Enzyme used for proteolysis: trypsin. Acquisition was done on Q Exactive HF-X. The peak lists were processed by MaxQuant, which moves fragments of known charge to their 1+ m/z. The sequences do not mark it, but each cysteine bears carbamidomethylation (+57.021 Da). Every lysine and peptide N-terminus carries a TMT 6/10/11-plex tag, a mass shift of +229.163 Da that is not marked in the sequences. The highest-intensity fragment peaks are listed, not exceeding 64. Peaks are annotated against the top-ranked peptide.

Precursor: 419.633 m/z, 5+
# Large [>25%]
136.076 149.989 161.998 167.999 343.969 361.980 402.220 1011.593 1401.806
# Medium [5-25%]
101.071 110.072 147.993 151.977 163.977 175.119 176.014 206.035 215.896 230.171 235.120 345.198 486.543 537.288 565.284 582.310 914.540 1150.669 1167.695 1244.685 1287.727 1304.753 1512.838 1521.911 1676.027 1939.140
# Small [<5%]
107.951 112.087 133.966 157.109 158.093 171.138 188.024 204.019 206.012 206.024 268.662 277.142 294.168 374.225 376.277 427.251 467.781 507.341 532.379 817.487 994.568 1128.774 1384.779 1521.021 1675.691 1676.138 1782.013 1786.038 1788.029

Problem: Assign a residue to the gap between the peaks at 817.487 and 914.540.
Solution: The observed gap, 97.053, agrees with the residue mass of proline (P), 97.053.

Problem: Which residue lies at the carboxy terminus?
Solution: R, arginine.

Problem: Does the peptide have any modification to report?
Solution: Yes, record deamidation on N1.

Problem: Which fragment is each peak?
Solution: 101.071 [immonium Q], 110.072 [immonium H], 112.087 [immonium R-NH3], 136.076 [immonium Y], 157.109 [y1-H2O], 158.093 [y1-NH3], 175.119 [y1], 230.171 [whole tag], 345.198 [b1], 374.225 [a2], 402.220 [b2], 532.379 [y2], 537.288 [a3], 565.284 [b3], 817.487 [y7], 914.540 [y8], 994.568 [y9-NH3], 1011.593 [y9], 1150.669 [y10-NH3], 1167.695 [y10], 1287.727 [y11-NH3], 1304.753 [y11], 1384.779 [y12-NH3], 1401.806 [y12], 1512.838 [y13-NH3]

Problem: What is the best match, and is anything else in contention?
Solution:
1) N[+0.9840]GYQPHRPPGGGGGKR, probability 0.99

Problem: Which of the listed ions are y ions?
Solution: y1, y2, y7, y8, y9, y10, y11 and y12.

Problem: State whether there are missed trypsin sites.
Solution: The number of missed sites is 1: after K15.